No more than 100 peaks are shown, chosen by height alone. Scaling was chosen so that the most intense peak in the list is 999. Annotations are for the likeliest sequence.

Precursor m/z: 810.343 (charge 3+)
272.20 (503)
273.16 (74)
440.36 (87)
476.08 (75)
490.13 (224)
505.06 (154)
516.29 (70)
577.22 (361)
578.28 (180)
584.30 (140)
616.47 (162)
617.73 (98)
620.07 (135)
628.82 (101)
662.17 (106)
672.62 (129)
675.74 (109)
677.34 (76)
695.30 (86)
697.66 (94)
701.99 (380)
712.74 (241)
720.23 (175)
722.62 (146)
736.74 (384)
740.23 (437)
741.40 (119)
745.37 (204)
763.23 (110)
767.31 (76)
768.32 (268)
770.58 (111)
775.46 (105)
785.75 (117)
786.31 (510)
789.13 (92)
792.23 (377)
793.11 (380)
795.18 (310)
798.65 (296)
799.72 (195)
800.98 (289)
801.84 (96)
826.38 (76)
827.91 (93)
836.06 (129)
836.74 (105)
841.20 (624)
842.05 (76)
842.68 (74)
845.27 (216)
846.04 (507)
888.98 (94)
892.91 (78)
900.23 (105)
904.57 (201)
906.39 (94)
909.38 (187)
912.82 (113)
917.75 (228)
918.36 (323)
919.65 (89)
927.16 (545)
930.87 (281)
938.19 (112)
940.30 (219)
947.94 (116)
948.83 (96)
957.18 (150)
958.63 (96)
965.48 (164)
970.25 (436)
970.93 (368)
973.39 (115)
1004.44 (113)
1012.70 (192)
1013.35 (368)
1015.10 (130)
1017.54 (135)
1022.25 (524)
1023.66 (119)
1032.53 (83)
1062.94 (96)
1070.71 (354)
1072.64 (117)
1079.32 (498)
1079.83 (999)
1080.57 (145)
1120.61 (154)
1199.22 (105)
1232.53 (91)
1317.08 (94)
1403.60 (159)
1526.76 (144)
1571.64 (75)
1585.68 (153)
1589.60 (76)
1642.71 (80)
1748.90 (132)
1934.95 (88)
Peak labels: 272.20 -> y2 +PR, 490.13 -> y4 +CD, 577.22 -> y5 +S, 740.23 -> y6 +Y, 841.20 -> y7 +T, 940.30 -> y8 +V, 616.47 -> y11^2 +GFS, 697.66 -> y12^2 +Y, 701.99 -> b12^2, 745.37 -> b13^2 +S, 795.18 -> b14^2 +V, 845.27 -> b15^2 +T, 927.16 -> b16^2 +Y, 970.25 -> b17^2 +S, 1022.25 -> b18^2 +C, 1079.83 -> b19^2 +D, 1571.64 -> b14-NH3, 785.75 -> b14-H2O^2, 578.28 -> y5 iso1, 741.40 -> y6 iso1, 842.05 -> y7 iso1
Candidate sequences:
  HSGEENFYAYGFSVTYSCDPR: almost certain, 99%
Modifications: none | Elemental formula: C108H145N27O36S | Monoisotopic mass: 2428.0066 Da | Intensity explained: 35% | Cleavages seen: 10 of 20 | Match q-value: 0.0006 | Protein match: C4b-binding protein alpha chain (C4BPA, P04003) | Location: 186-206 | Precursor neutral mass: 2428.007 Da

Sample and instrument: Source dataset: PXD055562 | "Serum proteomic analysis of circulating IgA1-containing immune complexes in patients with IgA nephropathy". Species sampled: Homo sapiens. The sample: material: blood serum; extract: IgA1 immune complex fraction. Cleavage enzyme: trypsin. Source instrument: LTQ Orbitrap Velos. Fragment masses are of low resolution, good to about 0.5 m/z.